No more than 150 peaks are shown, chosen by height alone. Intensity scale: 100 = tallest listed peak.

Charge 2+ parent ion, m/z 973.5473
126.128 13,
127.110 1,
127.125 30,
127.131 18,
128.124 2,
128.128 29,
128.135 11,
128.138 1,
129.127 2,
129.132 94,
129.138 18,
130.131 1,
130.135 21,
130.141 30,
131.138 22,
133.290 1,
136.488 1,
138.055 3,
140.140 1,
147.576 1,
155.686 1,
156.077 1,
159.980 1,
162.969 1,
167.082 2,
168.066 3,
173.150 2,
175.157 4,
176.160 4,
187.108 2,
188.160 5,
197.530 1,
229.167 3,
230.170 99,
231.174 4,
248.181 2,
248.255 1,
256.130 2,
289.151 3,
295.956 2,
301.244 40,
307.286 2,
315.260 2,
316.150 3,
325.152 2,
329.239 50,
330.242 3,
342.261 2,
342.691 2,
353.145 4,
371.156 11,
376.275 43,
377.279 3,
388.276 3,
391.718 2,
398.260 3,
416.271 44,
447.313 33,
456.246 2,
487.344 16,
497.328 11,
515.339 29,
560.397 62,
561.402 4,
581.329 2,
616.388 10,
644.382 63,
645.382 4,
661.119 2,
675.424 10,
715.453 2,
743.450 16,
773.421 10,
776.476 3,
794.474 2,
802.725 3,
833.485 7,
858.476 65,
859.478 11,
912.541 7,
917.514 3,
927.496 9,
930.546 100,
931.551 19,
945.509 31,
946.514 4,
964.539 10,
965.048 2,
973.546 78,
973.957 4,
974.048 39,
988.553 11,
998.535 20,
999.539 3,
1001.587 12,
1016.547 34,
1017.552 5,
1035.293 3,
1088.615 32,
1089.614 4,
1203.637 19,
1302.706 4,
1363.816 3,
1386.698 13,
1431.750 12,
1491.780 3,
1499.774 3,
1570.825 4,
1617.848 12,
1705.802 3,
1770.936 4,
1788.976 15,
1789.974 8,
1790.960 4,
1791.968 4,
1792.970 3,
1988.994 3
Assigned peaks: y1 +K[TMT6plex] 376.275, y2 +A 447.313, y3 +L 560.397, y4 +D 675.424, y5 +T 776.476, y6 +G 833.485, y7 +P 930.546, y8 +A 1001.587, y9 +S 1088.615, y10 +D 1203.637, y11 +V 1302.706, y12 +E 1431.750, y14 +SV 1617.848, b1 +[TMT6plex]-V 329.239, b2 +S 416.271, b3 +V 515.339, b4 +E 644.382, b5 +V 743.450, b6 +D 858.476, b7 +S 945.509, b8 +A 1016.547, b12 1386.698, b13 +L 1499.774, b14 +A 1570.825, y7-H2O 912.541, b2-H2O 398.260, b3-H2O 497.328, b7-H2O 927.496, b8-H2O 998.535, a1 301.244, a2 388.276, a3 487.344, a4 616.388, a5 715.453, a7 917.514, a8 988.553, prec-H2O 2+ 964.539, prec 2+ 973.546, internal SV 187.108, internal SAP 256.130, internal SVE 316.150, internal DSAP 371.156, cleaved tag 230.170, tag reporter 126.128, tag reporter 127.125, tag reporter 127.131, tag reporter 128.124, tag reporter 128.128, tag reporter 128.135, tag reporter 128.138, tag reporter 129.127, tag reporter 129.132, tag reporter 129.138, tag reporter 130.131, tag reporter 130.135, tag reporter 130.141, tag reporter 131.138, cleaved tag M+1 231.174, b1 M+1 330.242, y1 M+1 377.279, y3 M+1 561.402, b4 M+1 645.382, b6 M+1 859.478, y7 M+1 931.551, b7 M+1 946.514, prec-H2O 2+ M+1 965.048, prec 2+ M+1 974.048, b8-H2O M+1 999.539, b8 M+1 1017.552, y9 M+1 1089.614
Interpretation: [TMT6plex]-VSVEVDSAPGTDLAK[TMT6plex] (confidence 0.99)
Modifications: a TMT 6/10/11-plex tag on the N-terminus and a TMT 6/10/11-plex tag on K15
Molecular formula: C79[13C]8H146N18[15N]2O29
Calculated mass: 1945.0774 Da
Intensity explained: 91%
Bonds covered: 14 of 14
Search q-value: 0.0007
Protein match: Keratin, type I cytoskeletal 19 (KRT19, P08727)
Residues: 233-247
Species: Homo sapiens
Neutral mass: 1945.080 Da
Termini: one end was not made by the enzyme

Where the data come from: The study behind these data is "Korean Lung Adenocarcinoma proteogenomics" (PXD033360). Sampled organism(s): Homo sapiens. Sample conditions: material: lung tissue; clinical group: never-smoker lung adenocarcinoma without EGFR or ALK alteration; extract: tryptic peptides, high-pH reversed-phase fraction, global proteome; fraction: 7. The protein sample was treated with trypsin for digestion. The instrument in this experiment was Q Exactive; ions were fragmented by HCD.